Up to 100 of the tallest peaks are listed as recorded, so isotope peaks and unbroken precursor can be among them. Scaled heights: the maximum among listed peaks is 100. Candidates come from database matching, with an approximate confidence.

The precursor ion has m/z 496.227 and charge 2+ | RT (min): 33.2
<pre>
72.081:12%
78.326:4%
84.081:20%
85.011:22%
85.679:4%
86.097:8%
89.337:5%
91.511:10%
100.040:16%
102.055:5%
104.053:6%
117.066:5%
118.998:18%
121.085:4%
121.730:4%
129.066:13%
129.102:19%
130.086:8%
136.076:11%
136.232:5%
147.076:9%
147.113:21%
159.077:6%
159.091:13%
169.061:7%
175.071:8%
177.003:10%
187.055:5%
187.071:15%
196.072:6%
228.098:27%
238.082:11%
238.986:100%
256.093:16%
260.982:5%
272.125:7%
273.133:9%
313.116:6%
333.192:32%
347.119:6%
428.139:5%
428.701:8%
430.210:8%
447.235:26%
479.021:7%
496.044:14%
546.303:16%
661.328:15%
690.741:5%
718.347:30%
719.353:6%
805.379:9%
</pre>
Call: [Acetyl]-GSSGDVNWK
How sure: secure
Competing matches: none close
Mods: acetylation on the N-terminus
Chemical formula: C42H62N12O16
Theoretical neutral mass: 990.4407 Da
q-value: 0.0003
Order not shown by the fragments: none
Peaks accounted for: 147.113 = y1, 333.192 = y2, 447.235 = y3, 546.303 = y4, 661.328 = y5, 718.347 = y6, 805.379 = y7, 100.040 = b1, 187.071 = b2, 129.102 = y1-H2O, 130.086 = y1-NH3, 430.210 = y3-NH3, 169.061 = b2-H2O, 256.093 = b3-H2O, 313.116 = b4-H2O, 428.139 = b5-H2O, 159.077 = a2, 147.076 = int. SS-CO, 175.071 = int. SS, 272.125 = int. GDV, 347.119 = int. SSGD, 72.081 = imm(V), 84.081 = imm(K-NH3), 159.091 = imm(W), 719.353 = y6 iso1

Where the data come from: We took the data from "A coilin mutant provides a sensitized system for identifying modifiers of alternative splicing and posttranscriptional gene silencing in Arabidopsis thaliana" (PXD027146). Sample source (organism): Arabidopsis thaliana. The protease used was trypsin. The measurements used Q Exactive as the mass spectrometer and HCD for fragmentation.